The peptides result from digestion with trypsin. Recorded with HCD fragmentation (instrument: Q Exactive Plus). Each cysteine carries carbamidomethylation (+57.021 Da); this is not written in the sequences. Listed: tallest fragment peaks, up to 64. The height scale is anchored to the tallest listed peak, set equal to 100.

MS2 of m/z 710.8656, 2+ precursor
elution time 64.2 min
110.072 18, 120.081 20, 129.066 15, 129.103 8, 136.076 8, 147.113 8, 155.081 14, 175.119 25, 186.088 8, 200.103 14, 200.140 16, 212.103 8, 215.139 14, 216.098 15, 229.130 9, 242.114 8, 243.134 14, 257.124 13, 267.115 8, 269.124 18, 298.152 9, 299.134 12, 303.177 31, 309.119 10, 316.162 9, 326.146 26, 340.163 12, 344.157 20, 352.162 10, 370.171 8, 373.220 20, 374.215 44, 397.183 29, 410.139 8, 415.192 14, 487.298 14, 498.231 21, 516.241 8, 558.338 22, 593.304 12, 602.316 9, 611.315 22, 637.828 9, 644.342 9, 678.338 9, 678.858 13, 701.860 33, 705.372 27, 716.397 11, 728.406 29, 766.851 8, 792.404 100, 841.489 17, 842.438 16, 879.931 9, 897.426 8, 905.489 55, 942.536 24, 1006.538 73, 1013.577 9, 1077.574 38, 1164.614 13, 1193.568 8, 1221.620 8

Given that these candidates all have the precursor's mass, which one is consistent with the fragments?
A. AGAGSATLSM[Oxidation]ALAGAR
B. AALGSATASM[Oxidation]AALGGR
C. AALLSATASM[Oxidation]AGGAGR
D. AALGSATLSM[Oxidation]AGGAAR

A, AGAGSATLSM[Oxidation]ALAGAR.

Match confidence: 0.99
What each peak is: 129.066 b(2) | 175.119 y(1) | 186.088 int. GAG | 200.103 b(3) | 215.139 int. TL | 216.098 int. AGS | 229.130 y(2)-NH3 | 257.124 b(4) | 303.177 y(3) | 316.162 a(5) | 326.146 b(5)-H2O | 344.157 b(5) | 374.215 y(4) | 397.183 b(6)-H2O | 415.192 b(6) | 487.298 y(5) | 498.231 b(7)-H2O | 516.241 b(7) | 558.338 y(6) | 602.316 y(13)-H2O^2+ | 611.315 y(13)^2+ | 637.828 y(14)-H2O^2+ | 701.860 p-H2O^2+ | 705.372 y(7) | 728.406 y(8)-CH4SO | 792.404 y(8) | 841.489 y(9)-CH4SO | 905.489 y(9) | 942.536 y(10)-CH4SO | 1006.538 y(10) | 1013.577 y(11)-CH4SO | 1077.574 y(11) | 1164.614 y(12) | 1221.620 y(13)